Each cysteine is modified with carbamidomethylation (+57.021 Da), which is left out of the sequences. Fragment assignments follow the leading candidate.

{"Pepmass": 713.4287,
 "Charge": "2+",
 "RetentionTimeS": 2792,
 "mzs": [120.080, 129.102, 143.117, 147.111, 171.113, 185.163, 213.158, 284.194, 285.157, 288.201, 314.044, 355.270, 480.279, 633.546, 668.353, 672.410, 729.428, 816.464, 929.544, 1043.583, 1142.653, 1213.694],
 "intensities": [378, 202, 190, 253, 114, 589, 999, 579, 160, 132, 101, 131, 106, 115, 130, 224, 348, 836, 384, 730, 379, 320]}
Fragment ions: [(147.111, "y1"), (672.410, "y6"), (729.428, "y7"), (816.464, "y8"), (929.544, "y9"), (1043.583, "y10"), (1142.653, "y11"), (1213.694, "y12"), (213.158, "b2"), (284.194, "b3"), (129.102, "y1-H2O"), (480.279, "b5-NH3"), (185.163, "a2"), (143.117, "int(AV-CO)"), (171.113, "int(AV)")]
Putative IDs:
* VLAVNLSGPMLLAK | 0.99
PTMs: none
Intensity explained: 84%
Measured neutral mass: 1424.843 Da
Residues the ladder does not order: V1-L2, P9-A13

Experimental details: Protease for the digest: trypsin. Instrument and fragmentation method: Orbitrap Exploris 480, HCD.